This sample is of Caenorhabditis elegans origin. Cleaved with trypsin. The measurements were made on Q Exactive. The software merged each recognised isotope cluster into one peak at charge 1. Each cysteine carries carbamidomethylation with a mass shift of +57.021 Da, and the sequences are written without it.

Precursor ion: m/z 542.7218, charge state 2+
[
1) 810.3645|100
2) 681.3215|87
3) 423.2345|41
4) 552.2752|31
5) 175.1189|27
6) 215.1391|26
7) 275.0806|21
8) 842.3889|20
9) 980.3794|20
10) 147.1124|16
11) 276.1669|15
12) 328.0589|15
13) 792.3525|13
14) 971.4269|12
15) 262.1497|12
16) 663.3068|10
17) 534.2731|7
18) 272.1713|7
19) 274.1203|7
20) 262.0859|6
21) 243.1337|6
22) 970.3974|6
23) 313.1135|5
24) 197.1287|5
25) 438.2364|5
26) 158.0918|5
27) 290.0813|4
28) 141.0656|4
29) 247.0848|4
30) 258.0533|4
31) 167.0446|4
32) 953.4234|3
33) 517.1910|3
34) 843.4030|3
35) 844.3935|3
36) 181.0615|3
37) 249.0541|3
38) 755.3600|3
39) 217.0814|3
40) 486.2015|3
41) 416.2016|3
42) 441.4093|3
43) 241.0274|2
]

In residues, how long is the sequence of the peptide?
The peptide is 8 residues long.

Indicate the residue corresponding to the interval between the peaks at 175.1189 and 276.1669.
For a gap of 101.0480, the match is threonine (T), with residue mass 101.0477.

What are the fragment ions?
m/z 175.1189: y1 +R
m/z 276.1669: y2 +T
m/z 423.2345: y3 +F
m/z 552.2752: y4 +E
m/z 681.3215: y5 +E
m/z 810.3645: y6 +E
m/z 970.3974: y7 +C
m/z 275.0806: b2 +NC
m/z 158.0918: y1-NH3
m/z 534.2731: y4-H2O
m/z 663.3068: y5-H2O
m/z 792.3525: y6-H2O
m/z 258.0533: b2-NH3
m/z 247.0848: a2
m/z 262.0859: int(CE-CO)
m/z 290.0813: int(CE)

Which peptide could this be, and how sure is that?
- NCEEEFTR, probability 99%

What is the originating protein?
Cathepsin F (tag-196, O16454), residues 127 to 134.

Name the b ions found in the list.
b2.

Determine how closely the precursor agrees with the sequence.
theoretical_mz=542.7218; error=-0.1 ppm.

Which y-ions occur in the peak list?
y1, y2, y3, y4, y5, y6 and y7.